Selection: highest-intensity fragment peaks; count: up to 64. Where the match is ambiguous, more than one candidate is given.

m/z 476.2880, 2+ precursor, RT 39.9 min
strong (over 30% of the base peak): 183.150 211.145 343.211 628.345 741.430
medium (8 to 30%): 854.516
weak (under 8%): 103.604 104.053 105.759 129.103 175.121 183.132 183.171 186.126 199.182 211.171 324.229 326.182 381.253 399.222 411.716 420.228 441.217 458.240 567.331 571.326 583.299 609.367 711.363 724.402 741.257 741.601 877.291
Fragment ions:
ion	m/z
y1 +R	175.121
y3 +PA	343.211
y4 +D	458.240
y5 +I	571.326
y6 +G	628.345
y7 +L	741.430
y8 +I	854.516
b2 +PI	211.145
b3 +L	324.229
b4 +G	381.253
b6 +ID	609.367
y3-NH3	326.182
y4-NH3	441.217
y7-NH3	724.402
a2	183.150
Call: PILGIDPAR
Match confidence: 99%
Elemental formula: C43H74N12O12
Error: +6.9 ppm
Explained intensity: 91%
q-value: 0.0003
Observed mass: 950.561 Da
Specificity: one end was not made by the enzyme

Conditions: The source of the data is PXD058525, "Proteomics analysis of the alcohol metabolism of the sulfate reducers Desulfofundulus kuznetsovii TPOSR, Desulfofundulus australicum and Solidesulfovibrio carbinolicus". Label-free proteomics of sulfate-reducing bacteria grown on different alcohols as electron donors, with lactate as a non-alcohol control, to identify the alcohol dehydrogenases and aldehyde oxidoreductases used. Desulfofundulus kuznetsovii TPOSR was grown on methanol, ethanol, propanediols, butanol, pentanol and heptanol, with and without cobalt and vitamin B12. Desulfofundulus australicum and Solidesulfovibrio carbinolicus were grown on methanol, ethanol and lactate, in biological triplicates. Experimental condition: material: cells; genotype: wild type; treatment: electron donor: methanol; dose: 20 mM; medium: sulfate basal medium with cobalt and vitamin B12; time: mid-exponential phase. Protein cleavage by trypsin. MS2 spectra: HCD, acquired on Orbitrap Exploris 480.